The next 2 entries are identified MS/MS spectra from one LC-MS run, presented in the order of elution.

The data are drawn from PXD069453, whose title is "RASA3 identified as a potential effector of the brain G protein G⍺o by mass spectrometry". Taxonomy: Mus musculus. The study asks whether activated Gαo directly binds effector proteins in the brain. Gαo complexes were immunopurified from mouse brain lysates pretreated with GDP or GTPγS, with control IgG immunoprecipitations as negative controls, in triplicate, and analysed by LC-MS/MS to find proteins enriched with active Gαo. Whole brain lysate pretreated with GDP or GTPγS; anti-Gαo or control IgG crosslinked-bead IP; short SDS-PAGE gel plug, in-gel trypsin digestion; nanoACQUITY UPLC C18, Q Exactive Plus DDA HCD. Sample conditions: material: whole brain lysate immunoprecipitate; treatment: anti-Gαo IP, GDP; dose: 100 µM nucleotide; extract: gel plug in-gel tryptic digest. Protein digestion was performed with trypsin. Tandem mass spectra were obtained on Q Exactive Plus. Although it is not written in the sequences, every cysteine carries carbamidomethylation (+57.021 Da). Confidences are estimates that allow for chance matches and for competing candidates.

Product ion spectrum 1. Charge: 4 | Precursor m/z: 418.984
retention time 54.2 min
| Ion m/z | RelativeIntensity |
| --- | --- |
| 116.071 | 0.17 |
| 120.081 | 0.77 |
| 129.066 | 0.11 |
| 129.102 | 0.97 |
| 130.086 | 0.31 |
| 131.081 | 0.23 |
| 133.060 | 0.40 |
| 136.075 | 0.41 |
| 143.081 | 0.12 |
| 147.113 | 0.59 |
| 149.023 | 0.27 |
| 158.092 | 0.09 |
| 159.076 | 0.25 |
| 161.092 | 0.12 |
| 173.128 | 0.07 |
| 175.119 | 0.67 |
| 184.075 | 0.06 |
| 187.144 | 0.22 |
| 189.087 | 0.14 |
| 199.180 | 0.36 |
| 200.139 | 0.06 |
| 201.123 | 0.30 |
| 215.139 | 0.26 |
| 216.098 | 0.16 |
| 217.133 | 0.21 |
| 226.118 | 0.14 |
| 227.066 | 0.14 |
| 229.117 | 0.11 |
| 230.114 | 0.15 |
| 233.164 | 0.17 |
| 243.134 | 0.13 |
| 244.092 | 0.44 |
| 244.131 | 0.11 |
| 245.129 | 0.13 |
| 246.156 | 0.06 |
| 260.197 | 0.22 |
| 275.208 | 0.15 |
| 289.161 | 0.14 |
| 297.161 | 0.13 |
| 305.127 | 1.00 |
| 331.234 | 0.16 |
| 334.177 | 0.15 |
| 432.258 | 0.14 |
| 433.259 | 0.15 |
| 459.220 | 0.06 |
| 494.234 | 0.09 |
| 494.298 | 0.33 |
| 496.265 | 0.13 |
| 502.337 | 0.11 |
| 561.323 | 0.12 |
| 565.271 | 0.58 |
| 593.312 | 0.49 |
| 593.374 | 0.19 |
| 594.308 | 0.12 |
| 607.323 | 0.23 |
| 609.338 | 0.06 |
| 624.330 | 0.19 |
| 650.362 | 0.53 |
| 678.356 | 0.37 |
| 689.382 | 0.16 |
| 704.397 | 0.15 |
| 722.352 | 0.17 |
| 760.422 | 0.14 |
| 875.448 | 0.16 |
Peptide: IIDKSQLDEENLKK (fairly confident, 90%)
Observed mass: 1671.907 Da | Residues whose order the peaks leave open: I1-L7, N11-L12
Peak annotations: 147.113: y1; 275.208: y2; 502.337: y4; 760.422: y6; 875.448: y7; 129.102: y1-H2O; 130.086: y1-NH3; 593.312: y10-H2O++; 199.180: a2

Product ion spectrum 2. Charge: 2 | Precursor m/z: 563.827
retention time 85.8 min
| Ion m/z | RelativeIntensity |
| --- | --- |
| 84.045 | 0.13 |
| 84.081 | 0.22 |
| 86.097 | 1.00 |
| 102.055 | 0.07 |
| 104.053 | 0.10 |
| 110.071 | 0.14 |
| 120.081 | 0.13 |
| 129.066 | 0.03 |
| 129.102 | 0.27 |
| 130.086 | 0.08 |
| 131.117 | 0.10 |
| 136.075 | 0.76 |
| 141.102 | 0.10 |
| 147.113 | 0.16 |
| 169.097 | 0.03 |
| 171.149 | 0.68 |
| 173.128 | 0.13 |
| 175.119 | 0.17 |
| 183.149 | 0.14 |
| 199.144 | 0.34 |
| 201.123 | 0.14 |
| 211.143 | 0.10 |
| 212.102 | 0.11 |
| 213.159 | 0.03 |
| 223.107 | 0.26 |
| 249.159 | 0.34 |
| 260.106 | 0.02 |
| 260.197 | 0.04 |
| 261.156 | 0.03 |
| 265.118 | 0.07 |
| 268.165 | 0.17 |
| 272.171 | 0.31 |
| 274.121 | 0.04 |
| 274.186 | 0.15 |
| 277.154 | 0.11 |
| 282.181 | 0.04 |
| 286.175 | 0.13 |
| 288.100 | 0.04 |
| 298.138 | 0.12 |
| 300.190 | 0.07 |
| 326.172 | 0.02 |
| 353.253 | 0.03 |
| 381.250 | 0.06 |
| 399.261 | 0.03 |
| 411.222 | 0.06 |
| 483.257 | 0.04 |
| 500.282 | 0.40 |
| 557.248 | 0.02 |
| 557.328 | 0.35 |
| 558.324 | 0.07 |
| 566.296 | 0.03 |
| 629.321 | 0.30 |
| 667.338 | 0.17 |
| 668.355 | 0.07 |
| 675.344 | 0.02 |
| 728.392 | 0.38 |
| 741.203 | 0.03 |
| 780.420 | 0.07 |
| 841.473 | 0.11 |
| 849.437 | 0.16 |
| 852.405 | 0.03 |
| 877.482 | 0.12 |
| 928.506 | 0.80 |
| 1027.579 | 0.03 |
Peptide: VVSLVEPEVR (confident, 99%)
Observed mass: 1125.639 Da | Residues whose order the peaks leave open: P7-E8
Peak annotations: 175.119: y1; 274.186: y2; 500.282: y4; 629.321: y5; 728.392: y6; 841.473: y7; 928.506: y8; 1027.579: y9; 199.144: b2; 286.175: b3; 399.261: b4; 483.257: y4-NH3; 268.165: b3-H2O; 381.250: b4-H2O; 171.149: a2; 173.128: internal SL-CO; 201.123: internal SL; 213.159: internal LV; 282.181: internal VSL-H2O; 300.190: internal VSL; 326.172: internal VEP; 84.045: imm(E-H2O); 86.097: imm(L/I); 102.055: imm(E)